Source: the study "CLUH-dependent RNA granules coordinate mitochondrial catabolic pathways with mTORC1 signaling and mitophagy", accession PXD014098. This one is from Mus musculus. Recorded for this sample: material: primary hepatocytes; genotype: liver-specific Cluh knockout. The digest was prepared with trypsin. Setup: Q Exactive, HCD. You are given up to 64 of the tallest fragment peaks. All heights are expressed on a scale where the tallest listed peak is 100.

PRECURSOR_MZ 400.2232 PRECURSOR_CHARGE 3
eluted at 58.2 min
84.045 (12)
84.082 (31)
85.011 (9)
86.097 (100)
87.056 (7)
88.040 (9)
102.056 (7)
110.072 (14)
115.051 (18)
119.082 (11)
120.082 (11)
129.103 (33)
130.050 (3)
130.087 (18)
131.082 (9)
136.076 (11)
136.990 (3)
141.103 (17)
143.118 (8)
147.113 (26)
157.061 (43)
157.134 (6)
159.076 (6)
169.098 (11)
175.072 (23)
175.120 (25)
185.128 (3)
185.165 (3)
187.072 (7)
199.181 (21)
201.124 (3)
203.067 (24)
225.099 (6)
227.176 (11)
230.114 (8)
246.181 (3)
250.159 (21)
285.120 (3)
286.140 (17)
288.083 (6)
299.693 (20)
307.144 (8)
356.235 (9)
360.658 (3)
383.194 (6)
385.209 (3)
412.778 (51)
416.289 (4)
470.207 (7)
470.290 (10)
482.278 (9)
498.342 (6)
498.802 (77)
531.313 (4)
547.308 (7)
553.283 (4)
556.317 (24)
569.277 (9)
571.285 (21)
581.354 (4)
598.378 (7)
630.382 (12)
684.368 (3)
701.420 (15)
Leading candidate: SDGDLIVPARR (confidence 0.99)
PTMs: none
Precursor mass error: +1.0 ppm
Bond coverage: 8 of 10
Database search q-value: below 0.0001
Source protein: Methylmalonic aciduria type A homolog, mitochondrial (Mmaa, Q8C7H1)
Location: 288-298
Protein's organism: Mus musculus
Observed mass: 1197.648 Da
Explained peaks: 175.120 [y1], 250.159 [y4^2+], 598.378 [y5], 299.693 [y5^2+], 356.235 [y6^2+], 412.778 [y7^2+], 470.290 [y8^2+], 498.802 [y9^2+], 556.317 [y10^2+], 203.067 [b2], 581.354 [y5-NH3], 547.308 [y10-H2O^2+], 175.072 [a2], 141.103 [internal-PA-CO], 169.098 [internal-PA], 199.181 [internal-LI-CO], 227.176 [internal-LI], 286.140 [internal-GDL], 288.083 [internal-DGD], 86.097 [imm. L/I], 88.040 [imm. D]